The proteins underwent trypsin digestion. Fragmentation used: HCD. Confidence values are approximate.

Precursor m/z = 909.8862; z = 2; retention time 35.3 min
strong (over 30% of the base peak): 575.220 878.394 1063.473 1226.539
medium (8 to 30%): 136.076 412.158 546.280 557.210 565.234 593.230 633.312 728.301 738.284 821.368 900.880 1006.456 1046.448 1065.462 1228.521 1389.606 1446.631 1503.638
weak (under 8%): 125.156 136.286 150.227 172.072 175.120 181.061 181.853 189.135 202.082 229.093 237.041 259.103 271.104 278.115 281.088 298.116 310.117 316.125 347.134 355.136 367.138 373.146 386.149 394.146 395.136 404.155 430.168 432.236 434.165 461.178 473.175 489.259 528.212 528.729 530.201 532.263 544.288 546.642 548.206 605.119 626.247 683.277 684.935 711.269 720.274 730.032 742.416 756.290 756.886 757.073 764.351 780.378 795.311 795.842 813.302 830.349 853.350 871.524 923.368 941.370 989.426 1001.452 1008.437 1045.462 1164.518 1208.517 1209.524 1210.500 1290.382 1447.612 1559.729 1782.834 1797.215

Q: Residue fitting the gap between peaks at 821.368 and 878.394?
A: A gap of 57.026 fits glycine (G), residue mass 57.021.

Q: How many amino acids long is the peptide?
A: It contains 20 residues.

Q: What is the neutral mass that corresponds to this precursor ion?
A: A neutral mass of 1817.758 Da follows from (m/z − 1.00728) × 2.

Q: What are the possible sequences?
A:
1. GGGGSGGYYGQGGMSGGGWR[Methyl] (confidence 99%)

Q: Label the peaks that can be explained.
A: 1063.47 -> y11, 878.39 -> y9, 1226.54 -> y12, 575.22 -> b8-H2O, 1006.46 -> y10, 738.28 -> b9-H2O, 633.31 -> y6, 821.37 -> y8, 546.28 -> y5, 412.16 -> b7-H2O, 1389.61 -> y13, 1446.63 -> y14, 565.23 -> a8, 1503.64 -> y15, 136.08 -> imm Y, 728.30 -> a9, 593.23 -> b8, 900.88 -> prec-H2O²⁺, 1046.45 -> y11-NH3, 764.35 -> y7, 989.43 -> y10-NH3, 355.14 -> b6-H2O, 298.12 -> b5-H2O, 795.31 -> b10-H2O, 923.37 -> b11-H2O, 373.15 -> b6, 941.37 -> b11, 1045.46 -> y11-H2O, 756.29 -> b9, 1209.52 -> y12-NH3, 189.14 -> y1, 430.17 -> b7, 1208.52 -> y12-H2O, 316.13 -> b5, 489.26 -> y4, 795.84 -> y16²⁺, 432.24 -> y3, 229.09 -> b4, 278.12 -> GGY internal, 259.10 -> GGGS internal, 202.08 -> GGS internal, 172.07 -> b3

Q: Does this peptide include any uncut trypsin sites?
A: Zero.

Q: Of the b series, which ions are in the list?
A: b3, b4, b5, b6, b7, b8, b9 and b11.

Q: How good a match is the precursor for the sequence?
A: That is an error of +2.1 ppm, since the calculated m/z is 909.8843.

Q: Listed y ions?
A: y1, y3, y4, y5, y6, y7, y8, y9, y10, y11, y12, y13, y14, y15 and y16.